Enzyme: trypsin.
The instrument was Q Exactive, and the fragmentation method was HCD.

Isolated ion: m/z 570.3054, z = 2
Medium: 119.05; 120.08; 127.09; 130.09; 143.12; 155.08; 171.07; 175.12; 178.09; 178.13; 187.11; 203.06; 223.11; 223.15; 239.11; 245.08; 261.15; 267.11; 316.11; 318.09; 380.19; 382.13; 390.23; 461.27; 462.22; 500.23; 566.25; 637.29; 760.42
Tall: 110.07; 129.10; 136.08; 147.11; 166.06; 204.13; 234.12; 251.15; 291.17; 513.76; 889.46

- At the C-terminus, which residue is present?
  The residue is lysine (K).

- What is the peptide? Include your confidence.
  IHEDALAVSGK, almost certain

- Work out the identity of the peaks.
  147.11 is y1 +K, 204.13 is y2 +G, 291.17 is y3 +S, 390.23 is y4 +V, 461.27 is y5 +A, 760.42 is y8 +DAL, 889.46 is y9 +E, 513.76 is y10 2+ +H, 251.15 is b2 +IH, 380.19 is b3 +E, 566.25 is b5 +DA, 129.10 is y1-H2O, 130.09 is y1-NH3, 187.11 is y2-NH3, 223.15 is a2, 239.11 is internal-HE-CO, 245.08 is internal-ED, 267.11 is internal-HE, 316.11 is internal-EDA, 382.13 is internal-HED, 110.07 is imm(H)

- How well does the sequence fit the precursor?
  Since the calculated m/z is 570.3064, the error works out to -1.7 ppm.

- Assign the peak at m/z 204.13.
  That peak, m/z 204.13, is y2: the last 2 residues (GK), charge 1+.

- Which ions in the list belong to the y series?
  y1, y2, y3, y4, y5, y8, y9 and y10.